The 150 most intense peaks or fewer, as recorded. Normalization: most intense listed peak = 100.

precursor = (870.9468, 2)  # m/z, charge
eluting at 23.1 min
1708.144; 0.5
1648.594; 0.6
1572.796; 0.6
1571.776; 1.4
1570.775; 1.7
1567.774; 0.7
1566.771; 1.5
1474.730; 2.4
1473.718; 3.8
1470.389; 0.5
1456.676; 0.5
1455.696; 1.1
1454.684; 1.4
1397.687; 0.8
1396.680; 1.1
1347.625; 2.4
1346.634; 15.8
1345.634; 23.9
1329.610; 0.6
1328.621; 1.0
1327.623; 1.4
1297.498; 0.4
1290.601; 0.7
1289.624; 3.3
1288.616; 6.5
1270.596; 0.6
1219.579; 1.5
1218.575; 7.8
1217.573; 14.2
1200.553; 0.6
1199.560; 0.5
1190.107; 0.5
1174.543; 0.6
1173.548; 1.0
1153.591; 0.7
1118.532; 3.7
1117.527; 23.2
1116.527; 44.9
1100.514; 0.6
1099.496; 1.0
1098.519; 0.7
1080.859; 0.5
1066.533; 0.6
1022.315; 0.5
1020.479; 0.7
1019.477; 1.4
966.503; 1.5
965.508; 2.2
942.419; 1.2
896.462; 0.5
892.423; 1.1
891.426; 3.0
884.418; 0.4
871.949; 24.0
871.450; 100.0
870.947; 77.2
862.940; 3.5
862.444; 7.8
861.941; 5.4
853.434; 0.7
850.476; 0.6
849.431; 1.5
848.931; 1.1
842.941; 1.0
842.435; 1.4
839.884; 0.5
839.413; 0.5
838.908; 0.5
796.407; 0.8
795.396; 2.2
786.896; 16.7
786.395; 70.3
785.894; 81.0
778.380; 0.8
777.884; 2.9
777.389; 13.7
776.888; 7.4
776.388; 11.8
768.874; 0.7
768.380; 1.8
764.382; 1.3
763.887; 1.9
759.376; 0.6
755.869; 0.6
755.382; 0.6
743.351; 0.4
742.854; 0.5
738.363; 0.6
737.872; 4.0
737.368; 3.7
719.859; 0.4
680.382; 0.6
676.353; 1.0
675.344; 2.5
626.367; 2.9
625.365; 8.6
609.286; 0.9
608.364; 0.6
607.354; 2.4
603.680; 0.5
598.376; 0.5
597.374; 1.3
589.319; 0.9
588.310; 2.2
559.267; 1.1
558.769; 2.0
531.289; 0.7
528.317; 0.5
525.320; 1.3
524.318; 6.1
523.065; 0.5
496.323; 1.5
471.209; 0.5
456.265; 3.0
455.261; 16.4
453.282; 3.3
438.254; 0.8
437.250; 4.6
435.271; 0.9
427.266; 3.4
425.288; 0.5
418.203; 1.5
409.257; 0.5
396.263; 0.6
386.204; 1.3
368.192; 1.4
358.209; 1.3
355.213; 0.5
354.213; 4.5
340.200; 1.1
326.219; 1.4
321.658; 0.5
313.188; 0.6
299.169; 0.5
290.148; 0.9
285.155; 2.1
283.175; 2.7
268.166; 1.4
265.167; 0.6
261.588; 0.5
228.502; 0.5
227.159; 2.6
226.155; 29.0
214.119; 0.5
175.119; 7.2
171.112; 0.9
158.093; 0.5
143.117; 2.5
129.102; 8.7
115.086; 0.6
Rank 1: GLPKGATPQDTSGLQDR
Confidence: 99%
Not ruled out: none
PTMs: none; Monoisotopic mass: 1739.8802 Da; Matched intensity: 91%; Backbone bonds with an ion: 16 of 16; Observed mass: 1739.879 Da
Matched peaks: 871.450 precursor^2 isotope, 785.894 y15^2, 870.947 precursor^2, 786.395 y15^2 isotope, 1116.527 y10, 226.155 int(PK), 871.949 precursor^2 2nd isotope, 1345.634 y13, 1117.527 y10 isotope, 786.896 y15^2 2nd isotope, 455.261 int(PKGAT), 1346.634 y13 isotope, 1217.573 y11, 777.389 y15-17^2, 776.388 y7, 625.365 b7, 1218.575 y11 isotope, 862.444 precursor-17^2, 175.119 y1, 1288.616 y12, 524.318 b6, 861.941 precursor-18^2, 354.213 int(PKGA), 737.872 y14^2 isotope, 1473.718 y14, 737.368 y14^2, 1118.532 y10 2nd isotope, 862.940 precursor-17^2 isotope, 1289.624 y12 isotope, 453.282 b5, 891.426 y8, 456.265 int(PKGAT) isotope, 777.884 y15-17^2 isotope, 626.367 b7 isotope, 283.175 int(PKG), 227.159 int(PK) isotope, 143.117 a2, 675.344 y6, 607.354 b7-18, 1474.730 y14 isotope, 965.508 b10, 588.310 y5, 558.769 y10^2, 1570.775 y15, 1566.771 b16, 966.503 b10 isotope, 1219.579 y11 2nd isotope, 418.203 y3, 496.323 a6, 1327.623 y13-18, 842.435 y16^2, 1019.477 y9, 1571.776 y15 isotope, 268.166 b3, 386.204 int(SGLQ), 525.320 b6 isotope, 597.374 a7, 358.209 int(KGAT), 559.267 y10^2 isotope, 892.423 y8 isotope, 842.941 y16^2 isotope, 1099.496 y10-17, 1328.621 y13-18 isotope, 676.353 y6 isotope, 609.286 y11^2, 171.112 b2, 290.148 y2, 435.271 b5-18, 778.380 y15-17^2 2nd isotope, 531.289 y4, 1020.479 y9 isotope, 1098.519 y10-18, 1567.774 b16 isotope, 1153.591 b12, 1200.553 y11-17, 396.263 b4, 850.476 b9, 1270.596 y12-18, 299.169 int(GLQ), 355.213 int(PKGA) isotope, 1199.560 y11-18, 425.288 a5, 598.376 a7 isotope, 158.093 y1-17

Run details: Recorded for this sample: run type: standard. Fragmentation technique: HCD. Material: synthetic peptides.